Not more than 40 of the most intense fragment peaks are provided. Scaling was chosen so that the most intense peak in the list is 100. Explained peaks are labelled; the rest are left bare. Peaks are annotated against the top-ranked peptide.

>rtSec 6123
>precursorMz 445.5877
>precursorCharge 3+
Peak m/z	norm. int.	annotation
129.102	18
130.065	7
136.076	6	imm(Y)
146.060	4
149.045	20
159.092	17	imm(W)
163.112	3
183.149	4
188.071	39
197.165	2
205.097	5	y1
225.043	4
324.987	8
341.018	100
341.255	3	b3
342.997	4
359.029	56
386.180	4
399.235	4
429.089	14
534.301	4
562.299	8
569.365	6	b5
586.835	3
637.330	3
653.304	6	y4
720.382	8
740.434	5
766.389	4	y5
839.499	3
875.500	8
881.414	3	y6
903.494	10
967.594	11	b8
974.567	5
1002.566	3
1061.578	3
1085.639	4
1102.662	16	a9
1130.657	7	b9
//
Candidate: KVLIDIREYW
Probability: 99%
Theoretical neutral mass: 1333.7394 Da
Intensity explained: 19%
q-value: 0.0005
Protein: Activated RNA polymerase II transcriptional coactivator p15 (SUB1, P53999)
Protein's organism: Homo sapiens
Observed mass: 1333.741 Da
Residues the ladder does not order: K1-L3, R7-E8

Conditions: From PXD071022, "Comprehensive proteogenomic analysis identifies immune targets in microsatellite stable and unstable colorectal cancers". The biological source of the sample is Homo sapiens. A protease was not used on the sample before the peptides were measured. Spectrometer: Orbitrap Ascend.